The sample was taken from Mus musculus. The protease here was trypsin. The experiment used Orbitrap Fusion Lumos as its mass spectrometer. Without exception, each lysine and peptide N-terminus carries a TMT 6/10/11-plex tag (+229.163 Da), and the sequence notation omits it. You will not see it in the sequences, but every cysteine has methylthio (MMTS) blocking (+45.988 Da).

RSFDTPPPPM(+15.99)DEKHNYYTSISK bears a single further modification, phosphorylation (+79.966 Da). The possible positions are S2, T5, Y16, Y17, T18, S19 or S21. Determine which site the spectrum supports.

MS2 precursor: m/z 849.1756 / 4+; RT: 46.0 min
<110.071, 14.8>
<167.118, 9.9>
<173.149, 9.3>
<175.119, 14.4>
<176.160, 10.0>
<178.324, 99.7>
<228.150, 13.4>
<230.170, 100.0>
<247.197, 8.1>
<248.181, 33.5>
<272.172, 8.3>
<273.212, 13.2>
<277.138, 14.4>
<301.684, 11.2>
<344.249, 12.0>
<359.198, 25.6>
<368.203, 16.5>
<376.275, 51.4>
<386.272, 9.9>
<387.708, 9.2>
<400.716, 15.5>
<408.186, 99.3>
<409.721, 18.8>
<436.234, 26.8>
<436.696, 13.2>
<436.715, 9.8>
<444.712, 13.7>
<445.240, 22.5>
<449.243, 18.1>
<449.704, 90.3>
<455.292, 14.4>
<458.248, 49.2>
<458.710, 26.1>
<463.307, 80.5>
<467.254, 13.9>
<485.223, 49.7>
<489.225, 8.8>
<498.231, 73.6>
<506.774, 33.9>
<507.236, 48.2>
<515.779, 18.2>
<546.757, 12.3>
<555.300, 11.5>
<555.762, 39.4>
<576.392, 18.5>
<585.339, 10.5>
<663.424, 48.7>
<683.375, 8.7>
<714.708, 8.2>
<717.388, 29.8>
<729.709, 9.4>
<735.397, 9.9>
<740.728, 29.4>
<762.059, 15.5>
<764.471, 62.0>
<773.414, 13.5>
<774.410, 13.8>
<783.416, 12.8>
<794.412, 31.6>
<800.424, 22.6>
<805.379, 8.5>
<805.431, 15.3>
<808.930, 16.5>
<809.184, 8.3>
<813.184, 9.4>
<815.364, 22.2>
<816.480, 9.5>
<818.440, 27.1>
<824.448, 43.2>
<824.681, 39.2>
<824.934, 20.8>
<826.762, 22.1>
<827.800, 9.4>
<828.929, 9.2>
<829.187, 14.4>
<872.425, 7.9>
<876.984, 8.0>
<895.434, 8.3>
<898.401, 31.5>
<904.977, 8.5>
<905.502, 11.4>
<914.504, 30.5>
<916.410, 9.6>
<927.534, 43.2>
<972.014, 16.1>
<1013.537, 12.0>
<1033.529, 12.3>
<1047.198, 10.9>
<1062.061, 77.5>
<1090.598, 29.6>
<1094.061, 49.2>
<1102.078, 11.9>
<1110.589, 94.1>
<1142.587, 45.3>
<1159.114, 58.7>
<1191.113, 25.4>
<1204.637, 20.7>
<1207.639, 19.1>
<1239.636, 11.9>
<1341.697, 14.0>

On the basis of b2++ at 277.138, b4++ at 408.186 and b4 at 815.364, the site that fits is S2, not T5. Fits S2, not Y16: b4++ at 408.186, b6++ at 507.236 and y14++ at 1094.061. The ion evidence from b4++ at 408.186, b6++ at 507.236 and y14++ at 1094.061 matches a modified S2 and not a modification on Y17. S2 bears the modification, and the peptide is RS(+79.97)FDTPPPPM(+15.99)DEKHNYYTSISK.

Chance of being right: 99%
Labelled peaks: y1 +K at 376.275 | y2 +S at 463.307 | y3 +I at 576.392 | y4 +S at 663.424 | y5 +T at 764.471 | y6 +Y at 927.534 | y7 +Y at 1090.598 | y8 +N at 1204.637 | y9 +H at 1341.697 | y11++ +EK at 914.504 | y12++ +D at 972.014 | y14++ +PM(+15.99) at 1094.061 | y14+++ at 729.709 | y15++ +P at 1142.587 | y15+++ at 762.059 | y16++ +P at 1191.113 | y16+++ at 794.412 | y17++ +P at 1239.636 | y17+++ at 826.762 | b1 +R at 386.272 | b2++ +S(+79.97) at 277.138 | b4 +FD at 815.364 | b4++ at 408.186 | b5 +T at 916.410 | b5++ at 458.710 | b6++ +P at 507.236 | b7++ +P at 555.762 | y11-H2O++ at 905.502 | y14-CH4SO++ at 1062.061 | y15-CH4SO++ at 1110.589 | y16-CH4SO++ at 1159.114 | y17-CH4SO++ at 1207.639 | b2-H3PO4 at 455.292 | b2-H3PO4++ at 228.150 | b3-H3PO4++ at 301.684 | b4-H3PO4 at 717.388 | b4-H3PO4++ at 359.198 | b5-H3PO4 at 818.440 | b5-H2O at 898.401 | b5-H3PO4++ at 409.721 | b5-H2O++ at 449.704 | b6-H3PO4++ at 458.248 | b6-H2O++ at 498.231 | b7-H3PO4++ at 506.774 | b7-H2O++ at 546.757 | b8-H3PO4++ at 555.300 | precursor-H3PO4++++ at 824.681 | immonium H at 110.071 | tag ion at 230.170 | precursor-H3PO4++++ iso1 at 824.934